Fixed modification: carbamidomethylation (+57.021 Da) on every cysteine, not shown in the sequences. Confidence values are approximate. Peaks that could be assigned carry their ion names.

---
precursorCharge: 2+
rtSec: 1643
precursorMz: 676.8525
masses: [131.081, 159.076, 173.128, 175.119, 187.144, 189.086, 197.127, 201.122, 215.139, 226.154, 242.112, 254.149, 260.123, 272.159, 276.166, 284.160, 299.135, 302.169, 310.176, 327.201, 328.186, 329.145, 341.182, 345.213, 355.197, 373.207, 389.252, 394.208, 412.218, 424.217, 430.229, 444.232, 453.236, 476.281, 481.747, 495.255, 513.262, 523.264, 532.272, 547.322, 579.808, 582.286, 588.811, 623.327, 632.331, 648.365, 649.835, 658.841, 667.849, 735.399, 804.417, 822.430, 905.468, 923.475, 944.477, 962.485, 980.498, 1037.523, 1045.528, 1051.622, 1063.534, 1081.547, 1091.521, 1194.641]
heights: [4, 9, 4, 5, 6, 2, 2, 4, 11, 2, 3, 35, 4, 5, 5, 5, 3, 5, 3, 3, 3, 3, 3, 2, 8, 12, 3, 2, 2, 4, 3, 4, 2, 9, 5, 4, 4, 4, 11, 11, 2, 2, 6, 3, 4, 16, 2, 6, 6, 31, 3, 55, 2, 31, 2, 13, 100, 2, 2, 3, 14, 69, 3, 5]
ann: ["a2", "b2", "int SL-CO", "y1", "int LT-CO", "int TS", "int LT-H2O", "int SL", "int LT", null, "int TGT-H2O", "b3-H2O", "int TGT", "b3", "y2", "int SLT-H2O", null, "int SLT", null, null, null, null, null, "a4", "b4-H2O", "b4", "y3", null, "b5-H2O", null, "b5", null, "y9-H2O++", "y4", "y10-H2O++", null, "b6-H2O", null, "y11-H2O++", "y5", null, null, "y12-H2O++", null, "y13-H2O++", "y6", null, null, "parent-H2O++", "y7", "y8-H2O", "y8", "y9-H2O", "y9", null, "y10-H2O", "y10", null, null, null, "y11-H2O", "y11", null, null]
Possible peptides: {"ASLTGTSSTASLTR": "very strong, 99%"}
Modified residues: none; Precursor neutral mass: 1351.690 Da; Residues the ladder does not order: A1-S2

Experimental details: Conditions of this sample: run type: standard. Fragmentation | HCD. No biological sample was used; the peptides were synthesised.